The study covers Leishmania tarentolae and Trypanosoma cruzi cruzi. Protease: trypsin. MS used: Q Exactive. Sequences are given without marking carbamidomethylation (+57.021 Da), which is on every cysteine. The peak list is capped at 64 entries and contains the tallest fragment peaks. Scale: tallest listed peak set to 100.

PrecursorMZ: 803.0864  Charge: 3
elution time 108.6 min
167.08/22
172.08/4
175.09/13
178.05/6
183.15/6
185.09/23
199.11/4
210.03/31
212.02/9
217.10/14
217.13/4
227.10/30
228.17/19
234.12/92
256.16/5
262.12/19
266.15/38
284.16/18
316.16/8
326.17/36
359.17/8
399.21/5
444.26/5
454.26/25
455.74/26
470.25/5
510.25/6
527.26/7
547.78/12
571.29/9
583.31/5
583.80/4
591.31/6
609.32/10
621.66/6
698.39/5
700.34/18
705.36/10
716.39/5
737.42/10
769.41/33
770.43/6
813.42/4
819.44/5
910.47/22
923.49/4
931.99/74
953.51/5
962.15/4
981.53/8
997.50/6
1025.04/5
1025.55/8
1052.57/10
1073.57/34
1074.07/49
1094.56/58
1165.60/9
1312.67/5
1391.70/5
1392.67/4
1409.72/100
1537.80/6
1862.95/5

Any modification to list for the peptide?
No modifications to list.

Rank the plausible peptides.
NFPSVPEVKPFAPSPIETAHSR, 99%

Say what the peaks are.
int. PS-H2O = 167.08, int. PS = 185.09, int. PE-CO = 199.11, int. PE = 227.10, int. VK = 228.17, a2 = 234.12, b2 = 262.12, int. PSV-H2O = 266.15, int. PSV = 284.16, int. PFA = 316.16, int. VPE = 326.17, b3 = 359.17, y3 = 399.21, int. KPFA = 444.26, int. PEVK = 454.26, y8²⁺ = 455.74, y4 = 470.25, b5-H2O = 527.26, y10²⁺ = 547.78, y5 = 571.29, int. PSVPEV = 609.32, int. PEVKPF = 698.39, y6 = 700.34, y13²⁺ = 705.36, y14²⁺ = 769.41, y7 = 813.42, y8 = 910.47, y17-NH3²⁺ = 923.49, y17²⁺ = 931.99, y18²⁺ = 981.53, y9 = 997.50, y19²⁺ = 1025.04, y19²⁺ 13C = 1025.55, y10 = 1094.56, y11 = 1165.60, y13-H2O = 1391.70, y13 = 1409.72, y14 = 1537.80

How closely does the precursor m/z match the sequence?
Using the theoretical m/z of 803.0850, one obtains an error of +1.7 ppm.

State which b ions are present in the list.
b2 and b3.